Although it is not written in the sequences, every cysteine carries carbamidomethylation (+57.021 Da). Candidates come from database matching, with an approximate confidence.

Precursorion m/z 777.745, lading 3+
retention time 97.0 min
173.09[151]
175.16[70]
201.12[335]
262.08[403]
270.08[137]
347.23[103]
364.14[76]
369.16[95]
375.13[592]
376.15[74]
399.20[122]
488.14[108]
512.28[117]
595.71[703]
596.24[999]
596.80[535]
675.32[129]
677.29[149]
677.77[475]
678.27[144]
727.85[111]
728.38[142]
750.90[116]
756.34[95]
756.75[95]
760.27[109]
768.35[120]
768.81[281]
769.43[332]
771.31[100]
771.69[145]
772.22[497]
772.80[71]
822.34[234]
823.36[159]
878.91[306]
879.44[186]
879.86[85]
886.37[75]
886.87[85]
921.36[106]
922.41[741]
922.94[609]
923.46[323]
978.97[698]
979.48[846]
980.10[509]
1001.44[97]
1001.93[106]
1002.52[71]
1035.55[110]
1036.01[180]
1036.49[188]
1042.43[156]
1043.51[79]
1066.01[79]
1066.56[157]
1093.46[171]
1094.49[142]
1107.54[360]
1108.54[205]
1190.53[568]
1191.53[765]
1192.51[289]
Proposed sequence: M[+15.9949]NILSSQSPLHPSTLNAVIHR 99%
Mods: oxidation on M1; Explained intensity: 30%; Backbone bonds with an ion: 10 of 20; Protein match: Growth factor receptor-bound protein 10 (Grb10, Q60760); Protein positions: 496-516; Observed mass: 2330.213 Da
Peak annotations: 175.16 (y1) | 262.08 (b2) | 375.13 (b3) | 376.15 (b3 isotope) | 488.14 (b4) | 728.38 (y13++) | 771.31 (y14++) | 822.34 (y7) | 823.36 (y7 isotope) | 878.91 (y16++) | 922.41 (y17++) | 923.46 (y8) | 979.48 (y18++) | 1001.44 (b19-H2O++) | 1036.01 (y19++) | 1107.54 (y10) | 1108.54 (y10 isotope)

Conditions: Source species: Mus musculus. The protease here was trypsin. How were the spectra acquired? On Orbitrap Fusion Lumos, using HCD. Fragments were measured at unit resolution, so match them within 0.5 m/z.